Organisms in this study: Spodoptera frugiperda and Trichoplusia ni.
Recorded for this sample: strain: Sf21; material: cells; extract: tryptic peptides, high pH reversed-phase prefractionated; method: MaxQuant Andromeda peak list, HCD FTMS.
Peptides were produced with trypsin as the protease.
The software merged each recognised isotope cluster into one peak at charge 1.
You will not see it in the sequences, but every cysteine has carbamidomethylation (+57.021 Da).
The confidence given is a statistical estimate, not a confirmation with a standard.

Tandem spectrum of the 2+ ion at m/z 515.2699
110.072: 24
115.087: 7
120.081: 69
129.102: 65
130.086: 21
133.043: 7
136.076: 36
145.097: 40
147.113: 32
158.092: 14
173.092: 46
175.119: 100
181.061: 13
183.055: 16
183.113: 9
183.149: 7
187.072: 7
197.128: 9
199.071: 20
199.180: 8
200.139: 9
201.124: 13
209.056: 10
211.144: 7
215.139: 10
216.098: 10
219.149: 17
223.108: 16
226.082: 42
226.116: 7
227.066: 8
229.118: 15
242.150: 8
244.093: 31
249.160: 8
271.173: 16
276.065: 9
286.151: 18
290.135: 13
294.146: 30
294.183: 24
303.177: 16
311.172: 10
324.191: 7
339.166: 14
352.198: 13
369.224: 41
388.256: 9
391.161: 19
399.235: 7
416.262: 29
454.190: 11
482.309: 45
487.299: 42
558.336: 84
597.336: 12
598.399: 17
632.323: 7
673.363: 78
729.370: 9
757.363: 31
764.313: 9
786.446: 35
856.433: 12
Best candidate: ENLDAALQR (0.99)
Modifications: none
Molecular formula: C42H72N14O16
Calculated mass: 1028.5251 Da
Error: +0.2 ppm
Matched intensity: 38%
Measured neutral mass: 1028.525 Da
Order not fixed by the main ion series: E1-N2
Peak assignments: y1 175.119 | y2 303.177 | y3 416.262 | y4 487.299 | y5 558.336 | y6 673.363 | y7 786.446 | b2 244.093 | y1-NH3 158.092 | y2-NH3 286.151 | y3-NH3 399.235 | b2-H2O 226.082 | b2-NH3 227.066 | b3-H2O 339.166 | b4-H2O 454.190 | a2 216.098